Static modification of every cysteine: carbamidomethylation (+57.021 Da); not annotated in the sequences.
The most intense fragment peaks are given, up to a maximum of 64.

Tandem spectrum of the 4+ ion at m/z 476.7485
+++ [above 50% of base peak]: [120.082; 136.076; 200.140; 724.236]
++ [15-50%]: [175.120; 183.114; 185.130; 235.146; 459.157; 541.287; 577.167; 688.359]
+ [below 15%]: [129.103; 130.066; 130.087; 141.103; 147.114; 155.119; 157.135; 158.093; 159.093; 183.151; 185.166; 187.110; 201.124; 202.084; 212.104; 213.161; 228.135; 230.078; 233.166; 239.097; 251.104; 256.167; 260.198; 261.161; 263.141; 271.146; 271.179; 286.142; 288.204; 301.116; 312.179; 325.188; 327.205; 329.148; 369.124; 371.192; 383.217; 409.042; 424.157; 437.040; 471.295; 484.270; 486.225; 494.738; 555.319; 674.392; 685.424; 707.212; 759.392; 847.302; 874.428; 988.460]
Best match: LAALADVYVNDAFGTAHR (prob. 99%)
Modifications: none
Molecular formula: C85H130N24O26
Monoisotopic mass: 1902.9588 Da
Error: +3.2 ppm
Bond coverage: 12 of 17
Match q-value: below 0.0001
Observed mass: 1902.965 Da
Assignments:
* 175.120 = y1
* 312.179 = y2
* 383.217 = y3
* 484.270 = y4
* 541.287 = y5
* 271.146 = y5^2
* 688.359 = y6
* 759.392 = y7
* 874.428 = y8
* 988.460 = y9
* 494.738 = y9^2
* 185.130 = b2
* 256.167 = b3
* 555.319 = b6
* 158.093 = y1-NH3
* 371.192 = y7-H2O^2
* 486.225 = y9-NH3^2
* 157.135 = a2
* 286.142 = internal ADV
* 301.116 = internal NDA
* 327.205 = internal AALA
* 329.148 = internal VND
* 120.082 = F immonium
* 136.076 = Y immonium

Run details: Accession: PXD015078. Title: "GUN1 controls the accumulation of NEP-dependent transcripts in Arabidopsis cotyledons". Taxonomy: Arabidopsis thaliana. Conditions of this sample: strain: Col-0; genotype: wild type; material: seedlings (cotyledons); treatment: none (no lincomycin); time: 6 days after sowing; extract: soluble protein fraction. Proteins were proteolysed with trypsin. Which instrument? Q Exactive.